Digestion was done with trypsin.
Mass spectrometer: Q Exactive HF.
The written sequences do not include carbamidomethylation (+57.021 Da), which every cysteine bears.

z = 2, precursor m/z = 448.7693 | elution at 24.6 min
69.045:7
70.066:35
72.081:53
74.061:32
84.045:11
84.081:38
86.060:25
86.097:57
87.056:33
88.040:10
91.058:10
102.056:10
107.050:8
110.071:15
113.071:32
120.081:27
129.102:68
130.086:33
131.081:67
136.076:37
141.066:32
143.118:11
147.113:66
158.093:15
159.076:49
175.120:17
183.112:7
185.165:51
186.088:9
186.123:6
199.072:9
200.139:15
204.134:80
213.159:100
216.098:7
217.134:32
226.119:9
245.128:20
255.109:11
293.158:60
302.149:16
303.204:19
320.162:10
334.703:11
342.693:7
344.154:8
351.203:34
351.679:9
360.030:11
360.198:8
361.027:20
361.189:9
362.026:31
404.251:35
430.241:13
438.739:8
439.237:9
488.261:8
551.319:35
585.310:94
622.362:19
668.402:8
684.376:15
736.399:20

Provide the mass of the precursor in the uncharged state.
With 1.00728 as the proton mass, (m/z − 1.00728) × 2 = 895.524 Da.

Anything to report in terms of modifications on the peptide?
No modifications to list.

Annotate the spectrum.
213.159 b2, 585.310 y6, 293.158 y6++, 86.097 immonium L/I, 72.081 immonium V, 185.165 a2, 70.066 immonium P, 175.120 y1, 158.093 y1-NH3, 684.376 y7, 84.045 immonium Q-NH3, 186.088 internal GGA, 360.198 y4, 488.261 y5, 342.693 y7++

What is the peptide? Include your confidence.
VLVPQGGAR, 0.99